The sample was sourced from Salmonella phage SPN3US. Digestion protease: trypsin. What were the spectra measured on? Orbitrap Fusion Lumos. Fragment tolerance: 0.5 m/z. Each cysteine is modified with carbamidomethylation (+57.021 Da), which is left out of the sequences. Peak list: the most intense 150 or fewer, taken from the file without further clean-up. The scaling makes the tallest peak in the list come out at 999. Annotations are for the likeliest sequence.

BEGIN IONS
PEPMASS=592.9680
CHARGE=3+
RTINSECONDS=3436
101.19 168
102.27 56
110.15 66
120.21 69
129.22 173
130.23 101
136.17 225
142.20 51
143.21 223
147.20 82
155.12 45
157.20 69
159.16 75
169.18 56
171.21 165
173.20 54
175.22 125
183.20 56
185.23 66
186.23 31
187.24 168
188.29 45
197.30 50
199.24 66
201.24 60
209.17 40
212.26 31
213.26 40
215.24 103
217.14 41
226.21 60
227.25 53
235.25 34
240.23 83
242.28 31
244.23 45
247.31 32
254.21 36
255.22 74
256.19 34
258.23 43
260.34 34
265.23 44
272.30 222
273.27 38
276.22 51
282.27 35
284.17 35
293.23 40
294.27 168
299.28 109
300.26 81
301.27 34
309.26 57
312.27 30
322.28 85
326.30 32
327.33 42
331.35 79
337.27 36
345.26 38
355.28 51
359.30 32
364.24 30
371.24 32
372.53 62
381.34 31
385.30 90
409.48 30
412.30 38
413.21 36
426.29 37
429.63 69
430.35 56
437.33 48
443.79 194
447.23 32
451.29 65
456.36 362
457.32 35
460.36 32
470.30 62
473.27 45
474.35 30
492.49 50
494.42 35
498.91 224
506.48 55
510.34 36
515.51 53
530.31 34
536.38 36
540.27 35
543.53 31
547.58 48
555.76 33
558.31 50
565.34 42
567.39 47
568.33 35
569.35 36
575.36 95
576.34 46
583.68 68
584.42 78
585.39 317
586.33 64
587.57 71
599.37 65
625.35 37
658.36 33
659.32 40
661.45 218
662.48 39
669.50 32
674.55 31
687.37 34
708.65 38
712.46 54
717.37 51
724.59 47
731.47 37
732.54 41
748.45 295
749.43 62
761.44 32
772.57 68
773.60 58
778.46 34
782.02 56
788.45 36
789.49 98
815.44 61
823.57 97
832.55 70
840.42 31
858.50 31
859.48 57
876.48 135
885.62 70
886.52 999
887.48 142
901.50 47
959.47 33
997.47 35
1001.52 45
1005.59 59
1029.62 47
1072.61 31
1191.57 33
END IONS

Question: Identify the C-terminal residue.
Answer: Arginine [R].

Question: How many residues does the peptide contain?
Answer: It has 14 residues.

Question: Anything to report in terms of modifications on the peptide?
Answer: No reportable modification.

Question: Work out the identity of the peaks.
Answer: 456.36 [y4] | 585.39 [y5] | 748.45 [y6] | 136.17 [immonium Y] | 272.30 [y2] | 661.45 [b10^2+] | 187.24 [a2] | 876.48 [y7] | 175.22 [y1] | 215.24 [b2] | 823.57 [y13-H2O^2+] | 385.30 [y3] | 159.16 [immonium W] | 749.43 [y6 isotope] | 1005.59 [y8] | 901.50 [b7] | 1029.62 [b8] | 567.39 [y5-H2O] | 457.32 [y4 isotope] | 1191.57 [y9]

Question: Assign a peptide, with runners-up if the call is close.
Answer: LTEKNWEQYEALPR (99%)